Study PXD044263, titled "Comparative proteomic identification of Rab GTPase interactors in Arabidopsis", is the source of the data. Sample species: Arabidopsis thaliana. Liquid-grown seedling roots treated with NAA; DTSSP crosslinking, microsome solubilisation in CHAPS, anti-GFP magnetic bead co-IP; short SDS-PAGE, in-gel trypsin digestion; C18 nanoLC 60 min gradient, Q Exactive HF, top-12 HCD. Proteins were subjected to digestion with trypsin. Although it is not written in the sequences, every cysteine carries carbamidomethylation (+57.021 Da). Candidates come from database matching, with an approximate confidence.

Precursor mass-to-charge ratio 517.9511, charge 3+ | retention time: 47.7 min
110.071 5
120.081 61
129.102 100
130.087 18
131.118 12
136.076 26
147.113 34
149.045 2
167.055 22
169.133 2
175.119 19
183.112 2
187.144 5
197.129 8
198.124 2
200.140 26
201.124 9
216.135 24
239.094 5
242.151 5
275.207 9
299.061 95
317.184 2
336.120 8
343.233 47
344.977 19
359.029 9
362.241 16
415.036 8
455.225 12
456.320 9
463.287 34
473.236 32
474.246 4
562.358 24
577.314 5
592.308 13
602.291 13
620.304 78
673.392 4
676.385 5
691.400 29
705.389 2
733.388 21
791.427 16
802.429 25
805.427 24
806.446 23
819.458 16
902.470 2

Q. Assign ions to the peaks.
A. 120.081 (F immonium), 129.102 (y(1)-H2O), 130.087 (y(1)-NH3), 147.113 (y(1)), 183.112 (VT-H2O internal), 198.124 (SK-H2O internal), 201.124 (VT internal), 216.135 (SK internal), 242.151 (LQ internal), 275.207 (y(2)), 317.184 (TSK internal), 362.241 (y(3)), 455.225 (b(5)-H2O), 463.287 (y(4)), 473.236 (b(5)), 562.358 (y(5)), 592.308 (a(6)), 602.291 (b(6)-H2O), 620.304 (b(6)), 673.392 (y(6)-H2O), 691.400 (y(6)), 705.389 (a(7)), 733.388 (b(7)), 802.429 (y(7)-NH3), 819.458 (y(7))

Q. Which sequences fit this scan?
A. KGTADFLQEVTSKK
Assignment confidence: 99%

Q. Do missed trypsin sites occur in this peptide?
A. 2 in total, after K1 and K13.

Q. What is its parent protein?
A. ABC transporter G family member 35 (ABCG35, Q7PC86), residues 444 to 457; it is shared, with other genes numbering 5.

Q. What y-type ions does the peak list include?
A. y1, y2, y3, y4, y5, y6 and y7.